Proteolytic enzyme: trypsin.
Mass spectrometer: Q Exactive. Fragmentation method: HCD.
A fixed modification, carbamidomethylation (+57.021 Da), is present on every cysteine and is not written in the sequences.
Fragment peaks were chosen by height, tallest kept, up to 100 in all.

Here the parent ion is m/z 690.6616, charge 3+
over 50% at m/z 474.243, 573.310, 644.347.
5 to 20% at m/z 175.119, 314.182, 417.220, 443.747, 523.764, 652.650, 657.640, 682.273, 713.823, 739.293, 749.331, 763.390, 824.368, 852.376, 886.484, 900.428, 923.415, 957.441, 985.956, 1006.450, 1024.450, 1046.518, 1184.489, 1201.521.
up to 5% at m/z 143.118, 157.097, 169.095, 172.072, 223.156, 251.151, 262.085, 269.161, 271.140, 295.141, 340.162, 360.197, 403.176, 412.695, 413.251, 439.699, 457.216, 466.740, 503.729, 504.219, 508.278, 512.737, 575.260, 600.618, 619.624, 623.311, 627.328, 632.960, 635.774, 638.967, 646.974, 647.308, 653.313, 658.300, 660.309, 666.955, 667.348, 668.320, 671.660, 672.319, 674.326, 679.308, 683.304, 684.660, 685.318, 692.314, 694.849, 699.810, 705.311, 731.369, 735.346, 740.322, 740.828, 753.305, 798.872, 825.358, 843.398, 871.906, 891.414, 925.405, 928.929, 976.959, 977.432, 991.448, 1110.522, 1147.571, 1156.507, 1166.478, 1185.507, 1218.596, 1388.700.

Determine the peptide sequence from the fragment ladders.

Neutral mass 2068.963 Da (precursor m/z 690.6616, 3+).

We read the y series from the C-terminus, starting from water plus a proton (19.018):
y1 175.119: +156.101 = R
y3 360.197: +185.078 = maybe A + N, or G + Q; order not shown
y4 417.220: +57.023 = G
y5 474.243: +57.023 = G
y6 573.310: +99.067 = V
y7 644.347: +71.037 = A
y 886.484: +242.137 = maybe E + L/I, or K + N; order not shown
y 1046.518: +160.034 = C(+57.02)
y 1147.571: +101.053 = T
y 1218.596: +71.025 = A
y 1388.700: +170.104 = maybe A + V, or G + L/I; order not shown
MH+ exceeds the last y ion by 681.27, corresponding to a gap, left open

b ions read from the N-terminal end; the starting point is a proton (1.007):
b 157.097: +156.090 = maybe R, or G + V; order not shown
b 271.140: +114.043 = N
b 682.273: +411.133 = a gap, left open
b 739.293: +57.020 = G
b 852.376: +113.083 = L/I
b 923.415: +71.039 = A
b 1024.450: +101.035 = T
b 1184.489: +160.039 = C(+57.02)

Result: (156.090 Da)N(411.133 Da)GLATC(242.137 Da)AVGG(185.078 Da)R, incomplete where a mass is shown. L = Leu or Ile.

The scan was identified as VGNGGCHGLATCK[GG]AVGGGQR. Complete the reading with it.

VG weighs 156.090, for the gap of 156.090.
GGC[Carbamidomethyl]H weighs 411.132, for the gap of 411.133.
K[GG] weighs 242.138, for the gap of 242.137.
GQ weighs 185.080, for the gap of 185.078.
The whole peptide comes to 2068.964 Da, against 2068.963 measured.

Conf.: secure
Marked peaks:
b2	157.097
internal GN	172.072
y1	175.119
internal TC	262.085
b3	271.140
internal K[GG]A	314.182
y3	360.197
internal CK[GG]	403.176
internal K[GG]AV	413.251
y4	417.220
y8^2	443.747
y5-NH3	457.216
y5	474.243
b11-H2O^2	503.729
b11-NH3^2	504.219
b11^2	512.737
y9^2	523.764
y6	573.310
internal ATCK[GG]	575.260
y17^3	600.618
y7-NH3	627.328
y7	644.347
y19^3	657.640
b7	682.273
p-H2O^3	684.660
y13^2	694.849
b13-NH3^2	705.311
b13^2	713.823
b8	739.293
b14-H2O^2	740.322
b14-NH3^2	740.828
b14^2	749.331
y14^2	763.390
b15^2	798.872
y15^2	843.398
b9	852.376
y16^2	871.906
y8	886.484
y17-H2O^2	891.414
y17^2	900.428
b10	923.415
y18^2	957.441
y19-H2O^2	976.959
y19-NH3^2	977.432
y19^2	985.956
b11-H2O	1006.450
b11	1024.450
y9	1046.518
y10	1147.571
b12-H2O	1166.478
b12	1184.489
y11	1218.596
y13	1388.700